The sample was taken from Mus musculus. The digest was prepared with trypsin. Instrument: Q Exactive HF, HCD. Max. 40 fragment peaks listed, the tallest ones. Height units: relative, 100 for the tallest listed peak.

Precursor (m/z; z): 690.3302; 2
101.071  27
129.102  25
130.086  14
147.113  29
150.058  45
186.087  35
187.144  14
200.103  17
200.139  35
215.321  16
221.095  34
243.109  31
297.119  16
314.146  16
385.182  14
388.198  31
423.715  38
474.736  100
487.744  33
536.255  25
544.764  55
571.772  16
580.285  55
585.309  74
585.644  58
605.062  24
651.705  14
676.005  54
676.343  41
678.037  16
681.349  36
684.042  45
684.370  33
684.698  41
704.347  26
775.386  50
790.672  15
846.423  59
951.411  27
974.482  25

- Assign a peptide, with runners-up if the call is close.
  NPHVQQAAQNAAM
Confidence: 99%

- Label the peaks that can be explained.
  imm. Q at 101.071 | y1 at 150.058 | y2 at 221.095 | AQN internal at 314.146 | AAQN internal at 385.182 | b7²⁺ at 388.198 | b8²⁺ at 423.715 | b9²⁺ at 487.744 | b10-NH3²⁺ at 536.255 | b10²⁺ at 544.764 | b11-NH3²⁺ at 571.772 | b11²⁺ at 580.285 | b6 at 704.347 | b7 at 775.386 | b8 at 846.423 | b9 at 974.482